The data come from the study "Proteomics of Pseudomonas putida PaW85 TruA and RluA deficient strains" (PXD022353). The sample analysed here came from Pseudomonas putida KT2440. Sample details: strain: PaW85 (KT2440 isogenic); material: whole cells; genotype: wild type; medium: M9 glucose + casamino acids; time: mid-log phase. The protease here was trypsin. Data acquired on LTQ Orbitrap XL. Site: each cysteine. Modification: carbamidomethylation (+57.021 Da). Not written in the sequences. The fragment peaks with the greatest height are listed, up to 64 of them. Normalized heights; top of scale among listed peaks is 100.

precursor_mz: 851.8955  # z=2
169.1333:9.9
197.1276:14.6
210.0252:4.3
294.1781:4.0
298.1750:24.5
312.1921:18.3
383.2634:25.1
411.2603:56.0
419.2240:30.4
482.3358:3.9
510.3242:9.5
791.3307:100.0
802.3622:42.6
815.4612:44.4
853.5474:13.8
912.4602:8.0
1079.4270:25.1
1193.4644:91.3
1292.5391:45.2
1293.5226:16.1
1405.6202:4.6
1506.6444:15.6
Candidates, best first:
1. VPTLVNCQPCDGSGAK (high, 99%)
PTMs: only the fixed ones
Elemental formula: C69H115N21O25S2
Error: -2.9 ppm
Explained intensity: 87%
Bonds covered: 8 of 15
What each peak is:
169.1333:9.9 [a2]
197.1276:14.6 [b2]
210.0252:4.3 [n/a]
294.1781:4.0 [internal PTL-H2O]
298.1750:24.5 [b3]
312.1921:18.3 [internal PTL]
383.2634:25.1 [a4]
411.2603:56.0 [b4]
419.2240:30.4 [y5]
482.3358:3.9 [a5]
510.3242:9.5 [b5]
791.3307:100.0 [y8]
802.3622:42.6 [y15++]
815.4612:44.4 [n/a]
853.5474:13.8 [n/a]
912.4602:8.0 [b8]
1079.4270:25.1 [y10]
1193.4644:91.3 [y11]
1292.5391:45.2 [y12]
1293.5226:16.1 [n/a]
1405.6202:4.6 [y13]
1506.6444:15.6 [y14]